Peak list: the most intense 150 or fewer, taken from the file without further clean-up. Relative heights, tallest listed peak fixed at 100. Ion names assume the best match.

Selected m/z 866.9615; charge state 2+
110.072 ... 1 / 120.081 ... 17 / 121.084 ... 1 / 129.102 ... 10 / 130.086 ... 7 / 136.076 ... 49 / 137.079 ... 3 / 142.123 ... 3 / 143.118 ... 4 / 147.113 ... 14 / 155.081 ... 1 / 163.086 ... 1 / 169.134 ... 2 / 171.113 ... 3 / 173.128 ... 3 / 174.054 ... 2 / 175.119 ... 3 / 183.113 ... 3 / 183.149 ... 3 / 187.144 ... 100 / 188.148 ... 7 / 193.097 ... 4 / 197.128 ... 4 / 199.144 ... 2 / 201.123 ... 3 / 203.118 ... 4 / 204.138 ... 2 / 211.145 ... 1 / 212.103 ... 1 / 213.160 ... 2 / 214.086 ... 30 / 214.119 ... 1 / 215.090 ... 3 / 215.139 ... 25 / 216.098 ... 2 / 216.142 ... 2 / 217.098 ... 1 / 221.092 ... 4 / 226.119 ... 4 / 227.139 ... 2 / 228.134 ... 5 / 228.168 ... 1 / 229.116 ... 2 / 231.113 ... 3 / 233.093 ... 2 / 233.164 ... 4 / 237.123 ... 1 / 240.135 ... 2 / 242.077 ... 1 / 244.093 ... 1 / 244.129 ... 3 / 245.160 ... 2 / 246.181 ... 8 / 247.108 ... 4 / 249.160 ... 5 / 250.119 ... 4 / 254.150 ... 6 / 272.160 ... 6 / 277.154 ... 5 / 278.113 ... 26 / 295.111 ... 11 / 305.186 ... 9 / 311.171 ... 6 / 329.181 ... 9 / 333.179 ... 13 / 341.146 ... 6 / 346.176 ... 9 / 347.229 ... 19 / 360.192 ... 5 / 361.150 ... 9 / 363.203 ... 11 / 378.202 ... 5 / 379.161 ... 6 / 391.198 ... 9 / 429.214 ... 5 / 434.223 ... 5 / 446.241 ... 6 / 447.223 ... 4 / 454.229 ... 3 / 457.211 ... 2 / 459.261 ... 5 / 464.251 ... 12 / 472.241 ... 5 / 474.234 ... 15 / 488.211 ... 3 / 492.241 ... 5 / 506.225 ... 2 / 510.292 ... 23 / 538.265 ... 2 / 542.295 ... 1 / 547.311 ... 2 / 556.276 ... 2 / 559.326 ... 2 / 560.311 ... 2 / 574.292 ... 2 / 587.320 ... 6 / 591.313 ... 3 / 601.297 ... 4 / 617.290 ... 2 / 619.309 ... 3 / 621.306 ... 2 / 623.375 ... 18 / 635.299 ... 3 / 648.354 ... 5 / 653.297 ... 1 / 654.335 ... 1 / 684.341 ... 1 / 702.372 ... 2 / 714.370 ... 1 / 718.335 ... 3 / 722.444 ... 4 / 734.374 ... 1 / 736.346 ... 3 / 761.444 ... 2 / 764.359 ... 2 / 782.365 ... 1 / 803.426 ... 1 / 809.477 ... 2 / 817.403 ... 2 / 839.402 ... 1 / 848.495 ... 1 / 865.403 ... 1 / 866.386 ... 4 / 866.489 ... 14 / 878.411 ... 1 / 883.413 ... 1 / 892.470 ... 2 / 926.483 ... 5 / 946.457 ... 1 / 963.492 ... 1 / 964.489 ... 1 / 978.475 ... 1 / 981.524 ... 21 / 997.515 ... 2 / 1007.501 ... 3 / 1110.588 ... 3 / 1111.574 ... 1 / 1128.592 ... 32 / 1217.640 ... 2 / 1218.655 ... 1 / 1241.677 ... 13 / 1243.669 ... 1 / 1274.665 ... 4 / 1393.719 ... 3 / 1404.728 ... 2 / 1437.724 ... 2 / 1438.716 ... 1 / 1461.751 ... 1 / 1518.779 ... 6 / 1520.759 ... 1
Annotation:
| m/z | ion |
|---|---|
| 147.113 | y1 +K |
| 246.181 | y2 +V |
| 347.229 | y3 +T |
| 510.292 | y4 +Y |
| 623.375 | y5 +L |
| 722.444 | y6 +V |
| 809.477 | y7 +S |
| 981.524 | y9 +DG |
| 1128.592 | y10 +F |
| 1241.677 | y11 +L |
| 1404.728 | y12 +Y |
| 1461.751 | y13 +G |
| 1518.779 | y14 +G |
| 215.139 | b2 +TL |
| 272.160 | b3 +G |
| 329.181 | b4 +G |
| 492.241 | b5 +Y |
| 129.102 | y1-18 |
| 130.086 | y1-17 |
| 228.168 | y2-18 |
| 848.495 | y8-18 |
| 1110.588 | y10-18 |
| 1111.574 | y10-17 |
| 197.128 | b2-18 |
| 254.150 | b3-18 |
| 311.171 | b4-18 |
| 474.234 | b5-18 |
| 587.320 | b6-18 |
| 187.144 | a2 |
| 464.251 | a5 |
| 143.118 | internal LG-28 |
| 171.113 | internal LG |
| 173.128 | internal TV-28 |
| 183.113 | internal TV-18 |
| 193.097 | internal GY-28 |
| 201.123 | internal TV |
| 213.160 | internal VL |
| 221.092 | internal GY |
| 226.119 | internal GSV-18 |
| 228.134 | internal LGG |
| 244.129 | internal GSV |
| 249.160 | internal YL-28 |
| 277.154 | internal YL |
| 278.113 | internal GGY |
| 360.192 | internal LYT-18 |
| 378.202 | internal LYT |
| 391.198 | internal LGGY |
| 120.081 | immonium F |
| 136.076 | immonium Y |
| 121.084 | immonium F+i |
| 137.079 | immonium Y+i |
| 188.148 | a2+i |
| 216.142 | b2+i |
Best candidate: TLGGYLFDGSVLYTVK (high)
Calculated mass: 1731.9083 Da
Mass error: +0.1 ppm
Intensity explained: 64%
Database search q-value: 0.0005
Source protein: Piwi-like protein Siwi (LOC118265711, A0A2H1VJ96)
Residues: 188-203

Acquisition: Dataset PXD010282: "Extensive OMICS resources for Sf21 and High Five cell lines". Species in the dataset: Spodoptera frugiperda and Trichoplusia ni. Sample details: strain: Sf21; material: cells; extract: tryptic peptides, high pH reversed-phase prefractionated; method: MaxQuant Andromeda peak list, HCD FTMS. The peptides come from proteins digested with trypsin. Where isotope peaks gave a fragment's charge, it was converted to its singly charged m/z.